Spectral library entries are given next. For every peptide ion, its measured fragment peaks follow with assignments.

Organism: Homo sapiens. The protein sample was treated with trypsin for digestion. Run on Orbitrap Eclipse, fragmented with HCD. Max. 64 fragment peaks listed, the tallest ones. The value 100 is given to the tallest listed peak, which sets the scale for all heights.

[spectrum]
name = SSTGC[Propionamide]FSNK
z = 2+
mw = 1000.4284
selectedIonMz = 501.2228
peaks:
70.066|42.8  72.045|6.6  72.082|26.9  74.061|85.2 [immonium T]  84.045|51.3  84.082|45.8 [immonium K-NH3]  86.097|48.8  87.056|7.6 [immonium N]
88.040|5.9  99.056|8.1  101.072|9.0  102.056|40.4  104.017|9.6  110.072|23.5  116.071|6.2  120.081|35.7 [immonium F]
129.066|59.9  129.103|100.0 [y1-H2O]  130.087|17.4 [y1-NH3]  136.076|5.3  141.066|10.5 [internal TG-H2O]  143.082|5.2  147.059|37.1  147.077|82.9 [a2]
147.113|30.6 [y1]  157.061|15.5 [b2-H2O]  159.077|14.8 [internal TG]  161.093|7.6 [internal ST-CO]  169.134|5.4  171.077|10.9 [internal ST-H2O]  171.113|6.8  175.072|54.9 [b2]
175.120|11.2  189.088|6.9 [internal ST]  199.108|5.3  210.088|5.1  226.120|14.8  228.098|7.4  232.075|9.7 [internal GC[Propionamide]]  240.099|5.6
244.130|9.3 [y2-NH3]  258.109|18.9 [b3-H2O]  261.157|23.8 [y2]  274.120|9.9  313.151|7.8  315.113|7.6 [internal TGC[Propionamide]-H2O]  331.162|5.5 [y3-NH3]  333.124|9.1 [internal TGC[Propionamide]]
335.156|9.4 [y5²⁺]  348.189|40.7 [y3]  375.167|5.5  405.185|24.7 [y7-H2O²⁺]  414.191|11.0 [y7²⁺]  439.696|15.5  451.260|14.9  492.216|5.4 [p-H2O²⁺]
495.258|43.8 [y4]  669.305|31.5 [y5]  705.390|16.5  726.326|91.4 [y6]  804.457|13.0  827.373|59.4 [y7]  837.358|9.0  914.409|6.6 [y8]
Est. probability: 90%

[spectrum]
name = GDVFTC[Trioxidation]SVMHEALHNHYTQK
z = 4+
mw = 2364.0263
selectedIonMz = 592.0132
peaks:
161.186|20.1  166.061|21.0  169.050|17.3  169.098|20.1 [internal SV-H2O]  173.056|22.3 [b2]  175.096|18.8  176.107|36.5  177.112|43.2
181.149|20.9  187.060|38.8  187.107|31.6 [internal SV]  195.122|26.1  219.149|30.2  221.128|33.0 [internal FT-CO]  226.119|29.6 [y5³⁺]  239.113|21.4
239.148|38.0  243.123|35.6  249.123|33.8 [internal FT]  257.102|26.8  258.108|24.2  258.145|42.2 [y2-NH3]  269.106|40.3 [internal MH]  272.124|43.5 [b3]
274.748|21.4  275.172|21.0 [y2]  285.131|35.8  286.135|49.6  322.031|22.2  329.157|52.7  338.144|26.4 [internal HEA]  344.261|25.0
369.586|21.8  376.220|26.5 [y3]  406.275|28.9  424.283|35.5  438.008|23.1  464.224|48.9 [y7²⁺]  539.282|33.2 [y4]  544.178|51.3
565.607|59.0 [y14³⁺]  570.315|24.6  615.938|67.1 [y15³⁺]  649.623|33.5 [y16³⁺]  676.337|28.7 [y5]  680.332|29.0 [y11-H2O²⁺]  689.337|95.2 [y11²⁺]  698.639|27.8 [y17³⁺]
699.313|25.8  754.857|100.0 [y12²⁺]  790.381|36.5 [y6]  804.389|34.3 [y13²⁺]  839.401|32.3 [y14-NH3²⁺]  847.901|32.3 [y14²⁺]  848.406|47.6 [y14²⁺+i]  923.900|26.0
956.901|25.8  1510.678|21.5  1785.379|25.3
Est. probability: 85%

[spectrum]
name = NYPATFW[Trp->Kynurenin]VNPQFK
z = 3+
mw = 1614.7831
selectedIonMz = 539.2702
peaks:
115.087|6.9  120.045|6.6  120.081|58.5 [immonium F]  129.103|8.2 [y1-H2O]  130.087|3.9 [y1-NH3]  136.076|61.4 [immonium Y]  141.103|20.8 [internal PA-CO]  146.061|44.0
147.113|7.8 [y1]  163.087|5.2  165.103|3.4  169.098|31.9 [internal PA]  173.093|3.0 [internal AT]  174.056|25.4  188.071|5.8  191.082|29.6
198.124|3.9 [internal PQ-CO]  205.098|3.8  214.119|3.6 [internal VN]  221.129|9.8 [internal TF-CO]  226.119|28.6 [internal PQ]  227.119|3.7  233.093|22.2  249.124|6.8 [internal TF]
250.119|100.0 [a2]  252.135|19.7 [internal PAT-H2O]  260.151|4.3 [y4²⁺]  266.151|3.2  270.146|27.9 [internal PAT]  278.114|15.1 [b2]  294.182|21.4 [y2]  300.146|2.5
322.152|4.3  323.136|4.1  338.151|7.3 [internal FW[Trp->Kynurenin]]  340.163|6.2 [internal NPQ]  371.209|3.5  373.188|10.6 [internal PQF]  375.167|3.8 [b3]  389.219|5.3
399.204|5.6  404.231|3.8 [y3-H2O]  405.214|5.6 [y3-NH3]  417.214|6.6 [internal PATF]  422.241|3.8 [y3]  434.241|8.6  439.199|2.6 [internal TFW[Trp->Kynurenin]]  484.257|2.8
487.233|3.2 [internal NPQF]  519.294|60.9 [y4]  529.242|3.9 [b5-H2O]  547.253|3.9 [b5]  607.289|10.6 [internal PATFW[Trp->Kynurenin]]  615.328|3.0  616.309|4.9 [y5-NH3]  633.338|31.2 [y5]
669.849|2.6 [y11²⁺]  706.360|2.9 [internal PATFW[Trp->Kynurenin]V]  732.406|23.3 [y6]  905.454|3.6 [y7-NH3]  922.481|9.6 [y7]  1069.551|5.7 [y8]  1170.596|5.6 [y9]  1241.640|3.4 [y10]
Est. probability: 90%

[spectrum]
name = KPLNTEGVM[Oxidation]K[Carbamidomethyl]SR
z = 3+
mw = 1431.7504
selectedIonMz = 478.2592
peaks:
101.072|5.7  101.108|10.6 [a1]  102.056|30.9 [immonium E]  110.072|16.4  112.088|6.0 [immonium R-NH3]  129.103|100.0  141.066|7.9  141.103|7.8
147.113|8.2  159.077|11.7 [internal EG-CO]  169.098|6.0  175.120|28.6 [y1]  183.150|40.9 [internal PL-CO]  186.124|10.1  187.072|9.9 [internal EG]  209.129|5.6 [b2-NH3]
211.145|19.3 [internal PL]  216.099|6.3 [internal NT]  226.156|12.1 [b2]  228.135|6.1 [internal LN]  262.152|26.3 [y2]  265.657|15.0 [y4-CH4SO²⁺]  275.145|7.4  297.656|22.3 [y4²⁺]
321.229|8.0 [b3-H2O]  325.188|16.2 [internal PLN]  333.186|7.5 [b6-H2O²⁺]  343.701|7.3 [y6-CH4SO²⁺]  347.190|9.3 [y5²⁺]  375.701|13.0 [y6²⁺]  426.236|7.2 [internal PLNT]  435.560|14.1 [y11³⁺]
436.258|6.3 [b4-NH3]  447.268|39.2 [y3]  451.251|15.3  456.926|36.2 [p-CH4SO³⁺]  472.255|7.1 [p-H2O³⁺]  472.584|19.4 [p-NH3³⁺]  503.282|5.8  515.768|6.2 [y9-CH4SO²⁺]
530.306|65.4 [y4-CH4SO]  536.321|6.3 [b5-H2O]  547.769|11.3 [y9²⁺]  554.332|14.0 [b5]  587.787|5.7  594.305|51.1 [y4]  604.312|9.6 [y10²⁺]  620.837|20.3 [y11-CH4SO²⁺]
629.374|7.9 [y5-CH4SO]  643.831|6.2 [y11-H2O²⁺]  652.837|41.3 [y11²⁺]  683.374|9.1 [b6]  686.396|32.7 [y6-CH4SO]  723.371|10.9 [b7-NH3]  740.395|46.3 [b7]  750.395|25.7 [y6]
815.440|7.5 [y7-CH4SO]  839.464|13.0 [b8]  879.436|7.1 [y7]  916.492|6.1 [y8-CH4SO]  974.456|7.0  980.485|10.1 [y8]  1030.529|13.7 [y9-CH4SO]  1094.529|8.2 [y9]
Est. probability: 90%